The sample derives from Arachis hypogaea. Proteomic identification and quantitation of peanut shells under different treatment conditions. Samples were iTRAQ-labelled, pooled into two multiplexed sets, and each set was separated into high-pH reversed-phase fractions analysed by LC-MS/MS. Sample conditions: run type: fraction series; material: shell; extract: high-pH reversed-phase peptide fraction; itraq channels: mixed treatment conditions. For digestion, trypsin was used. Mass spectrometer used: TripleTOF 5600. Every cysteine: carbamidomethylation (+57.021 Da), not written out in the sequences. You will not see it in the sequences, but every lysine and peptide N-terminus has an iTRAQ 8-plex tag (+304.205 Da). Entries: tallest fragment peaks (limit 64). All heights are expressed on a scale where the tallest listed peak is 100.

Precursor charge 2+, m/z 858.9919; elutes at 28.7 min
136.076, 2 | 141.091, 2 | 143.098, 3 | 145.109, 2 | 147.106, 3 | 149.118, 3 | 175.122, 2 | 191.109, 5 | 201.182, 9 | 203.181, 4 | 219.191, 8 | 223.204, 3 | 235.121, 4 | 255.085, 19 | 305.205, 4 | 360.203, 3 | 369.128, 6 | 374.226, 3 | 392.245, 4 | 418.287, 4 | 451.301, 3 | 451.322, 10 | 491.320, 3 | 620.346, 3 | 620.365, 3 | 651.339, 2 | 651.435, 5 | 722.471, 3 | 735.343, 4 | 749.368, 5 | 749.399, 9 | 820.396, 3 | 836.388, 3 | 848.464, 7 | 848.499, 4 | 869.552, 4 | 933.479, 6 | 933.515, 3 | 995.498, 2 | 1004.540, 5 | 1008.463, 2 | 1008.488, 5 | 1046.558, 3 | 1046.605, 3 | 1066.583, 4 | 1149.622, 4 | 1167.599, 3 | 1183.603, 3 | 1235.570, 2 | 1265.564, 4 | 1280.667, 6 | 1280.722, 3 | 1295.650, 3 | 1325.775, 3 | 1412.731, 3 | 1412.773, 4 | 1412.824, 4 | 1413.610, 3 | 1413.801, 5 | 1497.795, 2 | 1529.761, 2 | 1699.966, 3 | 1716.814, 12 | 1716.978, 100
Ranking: {"SVEEVFATVK": "probable"}
Precursor error: -13.2 ppm; Explained intensity: 17%; Cleavages seen: 9 of 9; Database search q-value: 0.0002; Protein: UMP-CMP kinase (Ahy_A02g010016, A0A445EIY6); Measured neutral mass: 1715.969 Da; Residues whose order the peaks leave open: none
Fragment annotation: 451.322 [y(1)], 749.399 [b(4)], 848.464 [b(5)], 651.435 [y(3)], 392.245 [b(1)], 1066.583 [b(7)], 869.552 [y(5)], 1149.622 [b(8)-H2O], 620.365 [b(3)], 1167.599 [b(8)], 491.320 [b(2)], 722.471 [y(4)], 1325.775 [y(9)]